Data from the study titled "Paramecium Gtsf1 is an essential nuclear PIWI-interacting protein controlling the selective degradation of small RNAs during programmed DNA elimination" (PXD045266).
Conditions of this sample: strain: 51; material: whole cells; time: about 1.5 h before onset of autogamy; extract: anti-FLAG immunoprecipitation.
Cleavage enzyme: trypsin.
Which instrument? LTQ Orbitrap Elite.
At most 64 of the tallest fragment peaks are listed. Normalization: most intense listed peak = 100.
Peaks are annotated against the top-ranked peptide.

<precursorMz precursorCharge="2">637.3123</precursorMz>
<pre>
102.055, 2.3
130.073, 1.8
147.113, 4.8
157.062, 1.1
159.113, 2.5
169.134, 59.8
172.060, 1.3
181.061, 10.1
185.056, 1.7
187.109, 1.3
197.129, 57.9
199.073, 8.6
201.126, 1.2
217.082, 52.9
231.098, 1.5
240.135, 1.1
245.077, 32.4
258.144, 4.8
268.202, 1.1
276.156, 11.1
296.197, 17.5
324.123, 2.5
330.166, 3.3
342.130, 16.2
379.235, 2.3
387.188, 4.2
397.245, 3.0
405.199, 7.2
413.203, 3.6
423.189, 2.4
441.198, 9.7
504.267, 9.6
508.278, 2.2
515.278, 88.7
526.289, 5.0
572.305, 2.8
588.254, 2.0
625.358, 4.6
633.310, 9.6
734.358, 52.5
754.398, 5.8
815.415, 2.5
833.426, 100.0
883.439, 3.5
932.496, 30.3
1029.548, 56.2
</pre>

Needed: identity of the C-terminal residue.
K (lysine).

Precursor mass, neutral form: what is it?
From (m/z − 1.00728) × 2 we get 1272.610 Da.

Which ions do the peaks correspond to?
147.113  y(1) +K
276.156  y(2) +E
405.199  y(3) +E
504.267  y(4) +V
633.310  y(5) +E
734.358  y(6) +T
833.426  y(7) +V
932.496  y(8) +V
1029.548  y(9) +P
515.278  y(9)++
245.077  b(2) +DE
342.130  b(3) +P
441.198  b(4) +V
258.144  y(2)-H2O
387.188  y(3)-H2O
815.415  y(7)-H2O
324.123  b(3)-H2O
423.189  b(4)-H2O
217.082  a(2)
413.203  a(4)
169.134  internal PV-CO
197.129  internal PV
231.098  internal TE
296.197  internal PVV
330.166  internal VTE
397.245  internal PVVT
526.289  internal PVVTE
625.358  internal PVVTEV
102.055  imm E

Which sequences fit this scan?
DEPVVTEVEEK 99%

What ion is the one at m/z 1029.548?
Ion: y(9). m/z: 1029.548. Corresponds to the last 9 residues (PVVTEVEEK), charge 1+.